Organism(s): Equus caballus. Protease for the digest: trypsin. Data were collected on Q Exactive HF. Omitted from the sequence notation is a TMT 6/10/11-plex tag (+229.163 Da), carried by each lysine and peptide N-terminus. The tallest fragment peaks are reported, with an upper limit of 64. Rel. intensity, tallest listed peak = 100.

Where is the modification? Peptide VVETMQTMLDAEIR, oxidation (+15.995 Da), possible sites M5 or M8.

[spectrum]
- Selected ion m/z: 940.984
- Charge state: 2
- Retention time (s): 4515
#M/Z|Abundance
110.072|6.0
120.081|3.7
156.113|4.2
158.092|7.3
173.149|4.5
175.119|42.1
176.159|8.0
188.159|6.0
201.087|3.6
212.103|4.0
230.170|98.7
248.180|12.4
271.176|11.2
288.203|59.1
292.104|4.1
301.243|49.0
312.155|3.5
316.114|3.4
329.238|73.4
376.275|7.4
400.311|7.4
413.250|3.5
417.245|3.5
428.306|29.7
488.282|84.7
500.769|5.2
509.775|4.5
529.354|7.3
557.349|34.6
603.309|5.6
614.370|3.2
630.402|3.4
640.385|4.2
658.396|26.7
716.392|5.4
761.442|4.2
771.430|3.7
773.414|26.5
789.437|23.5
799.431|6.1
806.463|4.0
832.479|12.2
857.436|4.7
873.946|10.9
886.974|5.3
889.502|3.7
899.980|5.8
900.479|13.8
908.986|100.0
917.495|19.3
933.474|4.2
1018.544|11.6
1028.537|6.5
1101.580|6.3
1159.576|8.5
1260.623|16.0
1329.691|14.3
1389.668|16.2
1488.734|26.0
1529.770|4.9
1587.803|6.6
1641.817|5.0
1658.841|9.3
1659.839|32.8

Modification at M8 explains b5 at 789.437, b6 at 917.495 and b7 at 1018.544; modification at M5 does not. M8 bears the modification, and the peptide is VVETMQTM[Oxidation]LDAEIR.

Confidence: 99%
Identified fragments:
  908.986 p-CH4SO++
  230.170 cleaved tag
  488.282 y4
  329.238 b1
  288.203 y2
  301.243 a1
  175.119 y1
  557.349 b3
  428.306 b2
  658.396 b4
  1488.734 y13-CH4SO
  789.437 b5
  917.495 b6
  1389.668 y12-CH4SO
  1260.623 y11-CH4SO
  1329.691 b10-CH4SO
  900.479 y8-CH4SO
  1018.544 b7
  271.176 y2-NH3
  1159.576 y10-CH4SO
  400.311 a2
  158.092 y1-NH3
  529.354 a3
  1028.537 y9-CH4SO
  1101.580 b8-CH4SO
  799.431 y7-CH4SO
  603.309 y5
  716.392 y6
  1529.770 b12-CH4SO
  761.442 a5
  640.385 b4-H2O
  771.430 b5-H2O
  889.502 a6
  201.087 int(AE)
  417.245 y3
  316.114 int(DAE)
  630.402 a4